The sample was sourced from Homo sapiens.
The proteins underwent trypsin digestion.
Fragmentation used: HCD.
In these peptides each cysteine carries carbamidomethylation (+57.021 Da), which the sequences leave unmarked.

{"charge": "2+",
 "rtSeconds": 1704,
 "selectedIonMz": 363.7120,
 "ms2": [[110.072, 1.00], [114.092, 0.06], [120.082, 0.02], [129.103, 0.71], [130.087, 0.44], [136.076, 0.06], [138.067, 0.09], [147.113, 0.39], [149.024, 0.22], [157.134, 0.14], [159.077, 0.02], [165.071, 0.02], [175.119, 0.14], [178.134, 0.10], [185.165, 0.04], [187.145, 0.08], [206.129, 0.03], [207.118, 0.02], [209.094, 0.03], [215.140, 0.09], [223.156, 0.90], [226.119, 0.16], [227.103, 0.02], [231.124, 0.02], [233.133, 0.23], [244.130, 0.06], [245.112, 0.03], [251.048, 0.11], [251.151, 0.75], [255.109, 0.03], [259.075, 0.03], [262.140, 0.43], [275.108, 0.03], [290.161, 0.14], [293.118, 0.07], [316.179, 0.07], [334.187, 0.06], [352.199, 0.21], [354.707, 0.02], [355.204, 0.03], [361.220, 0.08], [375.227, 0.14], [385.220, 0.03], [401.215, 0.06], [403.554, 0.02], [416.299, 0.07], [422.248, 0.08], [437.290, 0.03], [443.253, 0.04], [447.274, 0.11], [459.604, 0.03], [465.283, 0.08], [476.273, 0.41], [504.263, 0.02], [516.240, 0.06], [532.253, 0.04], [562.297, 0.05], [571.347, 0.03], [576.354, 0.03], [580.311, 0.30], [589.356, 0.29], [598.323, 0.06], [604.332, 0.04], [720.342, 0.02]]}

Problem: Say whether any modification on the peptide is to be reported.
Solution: The answer is no.

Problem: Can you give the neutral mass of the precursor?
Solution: Take the m/z, subtract 1.00728, multiply what remains by 2, and you get 725.409 Da.

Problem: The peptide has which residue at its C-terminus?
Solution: Lysine, written K.

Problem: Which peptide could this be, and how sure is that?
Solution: HITLDK
Est. probability: 99%

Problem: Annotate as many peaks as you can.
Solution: 147.113 y_1, 262.140 y_2, 375.227 y_3, 476.273 y_4, 589.356 y_5, 251.151 b_2, 352.199 b_3, 465.283 b_4, 580.311 b_5, 129.103 y_1-H2O, 130.087 y_1-NH3, 244.130 y_2-H2O, 245.112 y_2-NH3, 571.347 y_5-H2O, 334.187 b_3-H2O, 447.274 b_4-H2O, 562.297 b_5-H2O, 223.156 a_2, 437.290 a_4, 354.707 precursor-H2O 2+, 187.145 int IT-CO, 215.140 int IT, 443.253 int ITLD, 110.072 H immonium

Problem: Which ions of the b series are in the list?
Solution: b2, b3, b4 and b5.

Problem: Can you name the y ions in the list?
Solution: y1, y2, y3, y4 and y5.